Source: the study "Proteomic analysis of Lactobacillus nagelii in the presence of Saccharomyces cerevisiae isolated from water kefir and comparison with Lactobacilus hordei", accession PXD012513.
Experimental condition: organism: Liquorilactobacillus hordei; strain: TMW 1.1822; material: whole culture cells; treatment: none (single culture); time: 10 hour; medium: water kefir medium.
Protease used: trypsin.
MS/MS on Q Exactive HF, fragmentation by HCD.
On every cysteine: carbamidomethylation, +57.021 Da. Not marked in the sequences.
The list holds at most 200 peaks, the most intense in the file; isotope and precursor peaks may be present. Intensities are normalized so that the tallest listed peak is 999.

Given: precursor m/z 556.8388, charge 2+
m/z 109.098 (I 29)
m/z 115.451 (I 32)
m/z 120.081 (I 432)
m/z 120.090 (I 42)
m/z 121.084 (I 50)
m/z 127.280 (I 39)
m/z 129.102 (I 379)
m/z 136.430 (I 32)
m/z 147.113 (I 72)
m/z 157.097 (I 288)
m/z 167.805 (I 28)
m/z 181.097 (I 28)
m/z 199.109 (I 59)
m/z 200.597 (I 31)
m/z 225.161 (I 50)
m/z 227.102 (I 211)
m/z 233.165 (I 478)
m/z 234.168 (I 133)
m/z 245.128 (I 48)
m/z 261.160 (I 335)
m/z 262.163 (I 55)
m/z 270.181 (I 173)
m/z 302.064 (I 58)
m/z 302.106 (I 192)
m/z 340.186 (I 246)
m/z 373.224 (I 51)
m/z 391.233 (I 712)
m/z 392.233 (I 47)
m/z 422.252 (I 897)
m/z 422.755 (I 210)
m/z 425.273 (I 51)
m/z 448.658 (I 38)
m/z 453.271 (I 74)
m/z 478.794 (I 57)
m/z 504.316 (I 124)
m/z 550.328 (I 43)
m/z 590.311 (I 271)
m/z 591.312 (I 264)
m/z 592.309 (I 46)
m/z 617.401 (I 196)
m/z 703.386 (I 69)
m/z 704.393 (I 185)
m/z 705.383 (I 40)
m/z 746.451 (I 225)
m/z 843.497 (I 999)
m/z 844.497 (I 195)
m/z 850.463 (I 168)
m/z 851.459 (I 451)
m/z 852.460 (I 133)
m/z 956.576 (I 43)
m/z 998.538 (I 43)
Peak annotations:
120.081: imm. F
121.084: imm. F 13C
129.102: a_2
147.113: y_1
157.097: b_2
199.109: int PE-CO
227.102: int PE
245.128: int PF
270.181: b_3
340.186: int LPE
373.224: y_3-H2O
391.233: y_3
392.233: y_3 13C
422.252: y_7++
422.755: y_7++ 13C
453.271: int LPEL
478.794: y_8++
504.316: y_4
617.401: y_5
746.451: y_6
843.497: y_7
844.497: y_7 13C
956.576: y_8
Peptide: GVLPELLPFK
How sure: 99%
Next best: nothing close
PTMs: none
Molecular formula: C55H89N11O13
Calculated monoisotopic mass: 1111.6641 Da
Error: -1.0 ppm
Backbone bonds with an ion: 7 of 9
Order taken from the database: G1-V2, P8-F9